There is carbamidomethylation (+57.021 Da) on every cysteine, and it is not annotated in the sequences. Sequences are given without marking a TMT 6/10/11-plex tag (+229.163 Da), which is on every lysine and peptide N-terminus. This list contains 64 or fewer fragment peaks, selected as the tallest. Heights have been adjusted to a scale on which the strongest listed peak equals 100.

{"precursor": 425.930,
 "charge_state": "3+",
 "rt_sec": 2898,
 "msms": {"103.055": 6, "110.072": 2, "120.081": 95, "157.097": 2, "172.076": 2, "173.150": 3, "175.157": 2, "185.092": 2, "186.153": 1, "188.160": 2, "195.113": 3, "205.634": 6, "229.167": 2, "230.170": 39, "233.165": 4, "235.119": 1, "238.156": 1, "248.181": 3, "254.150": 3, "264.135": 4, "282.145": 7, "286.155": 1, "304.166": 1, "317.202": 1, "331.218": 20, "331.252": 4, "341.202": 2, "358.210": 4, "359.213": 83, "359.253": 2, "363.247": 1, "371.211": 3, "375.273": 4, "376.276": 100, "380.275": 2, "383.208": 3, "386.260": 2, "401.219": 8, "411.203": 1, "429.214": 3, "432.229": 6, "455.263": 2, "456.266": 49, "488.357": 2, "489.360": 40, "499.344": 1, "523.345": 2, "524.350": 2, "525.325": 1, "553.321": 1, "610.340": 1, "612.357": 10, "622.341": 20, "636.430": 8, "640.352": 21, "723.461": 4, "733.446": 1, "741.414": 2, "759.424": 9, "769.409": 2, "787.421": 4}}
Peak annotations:
120.081	imm. F
157.097	int(PS-CO)
185.092	int(PS)
195.113	int(PP)
230.170	whole tag
264.135	int(PPS-H2O)
282.145	int(PPS)
331.218	a1
359.213	b1
359.253	y1-NH3
376.276	y1
429.214	int(PPSF)
456.266	b2
489.360	y2
525.325	a3
553.321	b3
612.357	a4
622.341	b4-H2O
636.430	y3
640.352	b4
723.461	y4
759.424	a5
769.409	b5-H2O
787.421	b5
Possible peptides:
1) EPPSFIK	99%
Calculated mass: 1274.7640 Da
Matched intensity: 85%
Bond coverage: 6 of 6
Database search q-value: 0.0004
Organism: Mus musculus
Order taken from the database: none

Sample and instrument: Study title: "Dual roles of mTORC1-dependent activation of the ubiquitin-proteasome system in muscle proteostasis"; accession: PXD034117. The material is from Mus musculus. Sample details: material: skeletal muscle. Proteolysis was carried out with trypsin. Instrument | Q Exactive HF.